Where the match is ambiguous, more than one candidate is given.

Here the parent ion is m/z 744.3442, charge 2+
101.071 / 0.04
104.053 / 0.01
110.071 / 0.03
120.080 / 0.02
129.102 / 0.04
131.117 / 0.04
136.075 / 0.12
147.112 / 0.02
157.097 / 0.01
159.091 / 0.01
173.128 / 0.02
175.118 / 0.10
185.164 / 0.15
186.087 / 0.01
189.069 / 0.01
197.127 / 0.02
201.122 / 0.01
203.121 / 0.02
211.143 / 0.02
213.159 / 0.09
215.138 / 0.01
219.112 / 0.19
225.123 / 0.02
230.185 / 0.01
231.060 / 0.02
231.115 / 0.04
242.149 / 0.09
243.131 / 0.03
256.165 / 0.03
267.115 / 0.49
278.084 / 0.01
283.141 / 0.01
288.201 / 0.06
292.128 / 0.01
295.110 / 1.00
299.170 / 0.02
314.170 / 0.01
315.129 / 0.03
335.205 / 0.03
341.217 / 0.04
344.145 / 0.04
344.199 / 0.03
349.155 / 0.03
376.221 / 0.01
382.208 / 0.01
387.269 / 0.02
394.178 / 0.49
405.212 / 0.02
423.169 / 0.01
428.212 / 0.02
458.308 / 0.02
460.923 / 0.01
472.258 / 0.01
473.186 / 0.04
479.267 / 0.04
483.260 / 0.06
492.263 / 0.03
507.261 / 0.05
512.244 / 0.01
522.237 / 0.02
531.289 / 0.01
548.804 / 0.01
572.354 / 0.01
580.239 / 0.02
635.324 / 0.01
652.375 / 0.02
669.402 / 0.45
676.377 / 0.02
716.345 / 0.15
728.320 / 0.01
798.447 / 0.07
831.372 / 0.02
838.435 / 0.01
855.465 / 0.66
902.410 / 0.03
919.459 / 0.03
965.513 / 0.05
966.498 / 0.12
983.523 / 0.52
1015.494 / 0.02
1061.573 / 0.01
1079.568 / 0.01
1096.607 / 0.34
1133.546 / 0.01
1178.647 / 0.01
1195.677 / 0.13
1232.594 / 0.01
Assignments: 159.091 -> imm. W, 175.118 -> y1, 231.060 -> b2, 344.145 -> b3, 473.186 -> b4, 716.345 -> y6, 831.372 -> y7, 902.410 -> y8, 1015.494 -> y9
Peptide matches:
* DDLEIADPGSNWR | strong
Modified residues: none | Elemental formula: C63H94N18O24 | Precursor mass error: +3.4 ppm | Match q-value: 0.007 | From protein: Probable transmembrane GTPase FZO-like, chloroplastic (FZL, Q1KPV0) | Protein's organism: Arabidopsis thaliana | Order not fixed by the main ion series: P8-W12

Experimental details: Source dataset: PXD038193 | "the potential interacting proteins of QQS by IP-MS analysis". The sample material stems from Arabidopsis thaliana. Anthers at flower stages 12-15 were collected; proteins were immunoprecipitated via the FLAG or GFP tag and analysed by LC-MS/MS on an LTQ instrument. Conditions of this sample: material: anthers; time: flower stage 12-15; genotype: QQS overexpression (35S:QQS-Flag); extract: anti-FLAG immunoprecipitation. The peptides come from proteins digested with trypsin. Spectra were acquired by HCD fragmentation; the instrument was LTQ.